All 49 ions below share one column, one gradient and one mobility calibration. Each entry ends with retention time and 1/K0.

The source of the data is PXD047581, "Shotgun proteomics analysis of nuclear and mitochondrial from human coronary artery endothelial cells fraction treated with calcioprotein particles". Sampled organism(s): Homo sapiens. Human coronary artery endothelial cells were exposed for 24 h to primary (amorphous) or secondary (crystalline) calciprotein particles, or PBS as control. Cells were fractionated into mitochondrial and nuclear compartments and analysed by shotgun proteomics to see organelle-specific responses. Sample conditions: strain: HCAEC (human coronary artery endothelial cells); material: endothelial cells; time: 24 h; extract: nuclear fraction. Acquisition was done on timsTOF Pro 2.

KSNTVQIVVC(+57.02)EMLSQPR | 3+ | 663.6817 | 39.0 min | 0.840
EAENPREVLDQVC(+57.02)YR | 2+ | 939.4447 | 26.1 min | 1.083
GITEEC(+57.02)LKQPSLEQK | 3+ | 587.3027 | 18.8 min | 0.781
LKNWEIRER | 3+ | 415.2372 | 10.4 min | 0.738
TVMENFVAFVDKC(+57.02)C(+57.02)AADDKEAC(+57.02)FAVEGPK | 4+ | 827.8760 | 44.0 min | 1.028
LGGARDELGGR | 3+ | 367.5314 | 8.9 min | 0.684
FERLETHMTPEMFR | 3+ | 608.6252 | 26.4 min | 0.901
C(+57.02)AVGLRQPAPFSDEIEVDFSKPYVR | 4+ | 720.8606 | 40.4 min | 0.952
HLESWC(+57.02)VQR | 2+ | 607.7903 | 13.1 min | 0.904
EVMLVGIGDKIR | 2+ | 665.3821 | 29.9 min | 1.001
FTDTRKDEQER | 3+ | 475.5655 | 6.9 min | 0.750
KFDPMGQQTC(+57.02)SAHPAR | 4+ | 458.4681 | 10.4 min | 0.776
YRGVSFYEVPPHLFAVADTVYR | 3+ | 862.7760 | 44.6 min | 0.963
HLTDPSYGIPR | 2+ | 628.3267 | 17.1 min | 0.915
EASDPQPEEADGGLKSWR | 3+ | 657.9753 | 18.5 min | 0.912
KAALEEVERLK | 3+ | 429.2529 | 13.8 min | 0.766
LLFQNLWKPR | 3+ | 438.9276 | 37.5 min | 0.770
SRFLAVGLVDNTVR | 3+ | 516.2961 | 31.4 min | 0.852
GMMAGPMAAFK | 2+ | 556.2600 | 30.1 min | 0.867
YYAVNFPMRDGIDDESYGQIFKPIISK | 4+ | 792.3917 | 46.0 min | 1.005
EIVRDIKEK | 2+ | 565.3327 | 8.1 min | 0.863
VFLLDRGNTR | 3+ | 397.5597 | 18.7 min | 0.748
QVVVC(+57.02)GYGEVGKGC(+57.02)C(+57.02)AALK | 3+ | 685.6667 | 21.2 min | 0.961
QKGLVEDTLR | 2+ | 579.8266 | 12.9 min | 0.905
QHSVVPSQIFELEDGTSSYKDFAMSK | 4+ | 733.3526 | 40.7 min | 0.946
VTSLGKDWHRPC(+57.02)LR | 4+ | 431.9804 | 14.7 min | 0.737
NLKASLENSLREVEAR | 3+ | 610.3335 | 28.1 min | 0.888
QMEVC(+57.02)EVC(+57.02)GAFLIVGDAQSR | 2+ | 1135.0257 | 44.4 min | 1.217
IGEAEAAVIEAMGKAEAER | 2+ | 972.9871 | 37.7 min | 1.274
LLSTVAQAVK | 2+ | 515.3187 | 20.4 min | 0.836
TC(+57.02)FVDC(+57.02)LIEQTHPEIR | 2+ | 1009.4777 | 38.9 min | 1.171
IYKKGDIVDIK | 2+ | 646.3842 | 12.3 min | 0.971
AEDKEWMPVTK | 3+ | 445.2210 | 16.2 min | 0.753
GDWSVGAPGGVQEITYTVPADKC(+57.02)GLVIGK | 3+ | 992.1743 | 42.4 min | 1.029
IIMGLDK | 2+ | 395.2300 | 19.9 min | 0.754
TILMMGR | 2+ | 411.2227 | 21.8 min | 0.773
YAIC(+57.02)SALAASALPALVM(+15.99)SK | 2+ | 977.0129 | 46.5 min | 1.195
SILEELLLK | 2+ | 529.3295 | 46.9 min | 0.864
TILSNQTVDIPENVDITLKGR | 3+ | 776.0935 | 39.4 min | 0.969
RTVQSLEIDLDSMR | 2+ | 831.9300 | 30.8 min | 1.093
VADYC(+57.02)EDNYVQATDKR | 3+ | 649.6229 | 14.7 min | 0.883
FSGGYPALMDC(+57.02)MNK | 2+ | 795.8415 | 32.3 min | 1.018
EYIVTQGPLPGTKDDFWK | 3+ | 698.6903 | 37.2 min | 0.884
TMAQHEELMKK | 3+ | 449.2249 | 8.0 min | 0.696
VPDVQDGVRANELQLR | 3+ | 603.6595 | 26.1 min | 0.839
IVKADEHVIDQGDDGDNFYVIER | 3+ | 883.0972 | 29.2 min | 0.974
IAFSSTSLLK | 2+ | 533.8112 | 30.7 min | 0.858
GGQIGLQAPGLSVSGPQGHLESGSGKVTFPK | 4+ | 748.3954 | 33.4 min | 1.037
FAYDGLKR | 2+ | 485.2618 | 13.1 min | 0.840